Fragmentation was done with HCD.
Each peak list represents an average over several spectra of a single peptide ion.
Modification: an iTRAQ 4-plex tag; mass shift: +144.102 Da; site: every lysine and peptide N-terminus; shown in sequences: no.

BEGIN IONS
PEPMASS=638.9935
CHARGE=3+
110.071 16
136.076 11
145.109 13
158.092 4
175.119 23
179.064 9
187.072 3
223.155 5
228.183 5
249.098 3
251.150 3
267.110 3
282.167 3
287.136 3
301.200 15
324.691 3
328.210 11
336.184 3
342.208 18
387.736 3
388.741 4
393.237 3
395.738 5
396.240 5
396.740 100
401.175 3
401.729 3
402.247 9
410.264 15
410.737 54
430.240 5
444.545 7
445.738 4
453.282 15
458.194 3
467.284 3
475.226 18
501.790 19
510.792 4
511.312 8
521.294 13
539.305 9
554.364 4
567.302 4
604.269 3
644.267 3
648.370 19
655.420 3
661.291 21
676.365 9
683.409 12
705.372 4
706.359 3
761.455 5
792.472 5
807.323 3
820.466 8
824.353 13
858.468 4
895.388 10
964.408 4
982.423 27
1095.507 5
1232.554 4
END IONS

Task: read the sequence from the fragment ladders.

The precursor at m/z 638.9935, charge 3+, has a neutral mass of 1913.959 Da.

y series | from C-terminus | start H2O + H+ (19.018):
y1 175.119: +156.101 = R
y(n) 475.226: +300.107 = a gap that could be H + Y, or N + W
y(n) 604.269: +129.043 = E
y(n) 661.291: +57.022 = G
y(n) 824.353: +163.062 = Y
y(n) 895.388: +71.035 = A
y(n) 982.423: +87.035 = S
y(n) 1095.507: +113.084 = L/I
Step from the final y ion to the whole peptide (MH+): 819.46 = a stretch that the mass alone does not identify

b fragments, read from the N-terminus, starting with one proton (1.007):
b1 282.167: +281.160 = H with the terminal +144.10
b2 554.364: +272.197 = K(+144.10)
b3 683.409: +129.045 = E
b4 820.466: +137.057 = H

Putting the steps together: HKEHLSAYGE<300.107>R. This is not a full sequence. Each L may be isoleucine.

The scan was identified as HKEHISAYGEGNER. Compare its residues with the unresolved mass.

- GNE: calculated 300.107, observed 300.107
Calculated mass 1913.959 Da; observed 1913.959 Da.

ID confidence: 99%
Assigned peaks:
175.119  y(1)
475.226  y(4)
604.269  y(5)
661.291  y(6)
824.353  y(7)
895.388  y(8)
982.423  y(9)
1095.507  y(10)
282.167  b(1)
554.364  b(2)
683.409  b(3)
342.208  b(3) 2+
820.466  b(4)
410.737  b(4) 2+
467.284  b(5) 2+
510.792  b(6) 2+
158.092  y(1)-NH3
287.136  y(2)-NH3
401.175  y(3)-NH3
644.267  y(6)-NH3
807.323  y(7)-NH3
964.408  y(9)-H2O
401.729  b(4)-H2O 2+
501.790  b(6)-H2O 2+
792.472  a(4)
187.072  int GE
223.155  int HI-CO
249.098  int EH-H2O
251.150  int HI
267.110  int EH
402.247  int KE
521.294  int KEH-H2O
539.305  int KEH
110.071  H immonium
136.076  Y immonium
145.109  whole tag